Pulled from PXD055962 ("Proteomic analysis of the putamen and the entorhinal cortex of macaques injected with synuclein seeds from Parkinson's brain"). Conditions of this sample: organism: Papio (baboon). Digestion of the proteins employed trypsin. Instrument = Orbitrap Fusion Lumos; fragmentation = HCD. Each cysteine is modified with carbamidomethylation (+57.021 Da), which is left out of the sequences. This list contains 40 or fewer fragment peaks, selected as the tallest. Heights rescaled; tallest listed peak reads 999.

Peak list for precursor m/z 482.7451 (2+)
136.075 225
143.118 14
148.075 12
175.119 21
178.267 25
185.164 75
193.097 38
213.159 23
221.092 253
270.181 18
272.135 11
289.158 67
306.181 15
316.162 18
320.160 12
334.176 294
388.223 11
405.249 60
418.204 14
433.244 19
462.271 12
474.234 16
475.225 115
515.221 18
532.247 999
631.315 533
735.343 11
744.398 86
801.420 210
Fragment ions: y1 at 175.119 | y3 at 289.158 | y4 at 418.204 | y5 at 475.225 | y6 at 532.247 | y7 at 631.315 | y7^2+ at 316.162 | y8 at 744.398 | y9 at 801.420 | b2 at 221.092 | b3 at 334.176 | b4 at 433.244 | y3-NH3 at 272.135 | y6-NH3 at 515.221 | a2 at 193.097 | a3 at 306.181 | a4 at 405.249 | precursor-NH3^2+ at 474.234 | int. LV-CO at 185.164 | int. LV at 213.159 | int. GLV at 270.181 | imm. Y at 136.075
Best candidate: YGLVGGEGGR
Assignment confidence: near certain, 99%
Also possible: nothing close
PTMs: none
Calculated monoisotopic mass: 963.4774 Da
Precursor mass error: -1.8 ppm
Bond coverage: 8 of 9
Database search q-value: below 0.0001
Protein match: Tenascin-R (TNR, A0A096NDK5)
Residues: 538-547
Stretches of unproven order: none